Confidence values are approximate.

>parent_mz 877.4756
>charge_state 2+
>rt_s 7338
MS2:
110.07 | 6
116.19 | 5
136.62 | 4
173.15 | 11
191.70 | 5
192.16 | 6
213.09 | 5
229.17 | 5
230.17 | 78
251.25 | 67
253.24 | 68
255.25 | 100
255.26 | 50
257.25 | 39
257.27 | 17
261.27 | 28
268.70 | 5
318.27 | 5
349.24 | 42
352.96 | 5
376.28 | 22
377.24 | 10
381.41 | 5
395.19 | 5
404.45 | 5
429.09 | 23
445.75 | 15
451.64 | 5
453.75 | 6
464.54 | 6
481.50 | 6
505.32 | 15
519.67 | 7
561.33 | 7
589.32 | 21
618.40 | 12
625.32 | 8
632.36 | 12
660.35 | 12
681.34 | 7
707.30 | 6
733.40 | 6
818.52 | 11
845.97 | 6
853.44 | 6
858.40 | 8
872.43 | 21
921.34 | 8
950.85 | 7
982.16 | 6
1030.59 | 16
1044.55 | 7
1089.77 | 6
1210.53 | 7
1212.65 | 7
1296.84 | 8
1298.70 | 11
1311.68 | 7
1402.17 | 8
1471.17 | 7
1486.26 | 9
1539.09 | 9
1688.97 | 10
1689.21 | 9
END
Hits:
  [+229.1629]-FM[+15.9949]EAPDSLIEK[+229.1629] (probable)
Molecular formula: C73[13C]8H130N14[15N]2O24S
Calculated mass: 1752.9374 Da
Precursor error: -0.4 ppm
Source protein: Short chain dehydrogenase/reductase family 16C, member 5a (A0A3Q2DGL0)
Location: 130-140
Species: Cyprinodon variegatus
Residues whose order the peaks leave open: M2-A4, P5-D6, S7-L8
Labelled peaks:
m/z 230.17: intact tag
m/z 349.24: a1
m/z 376.28: y1
m/z 377.24: b1
m/z 505.32: y2
m/z 589.32: b3-CH4SO
m/z 618.40: y3
m/z 625.32: a3
m/z 660.35: b4-CH4SO
m/z 818.52: y5
m/z 872.43: b6-CH4SO
m/z 1030.59: y7

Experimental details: Sampled organism(s): Cyprinodon variegatus. Experimental condition: run type: fraction series; material: liver; sex: male; TMT mix: 5 ethinyl estradiol 100 ng/L pools and 5 solvent control (DMSO) pools; time: 7 days exposure. Cleavage enzyme: trypsin. Recorded on LTQ Orbitrap Elite.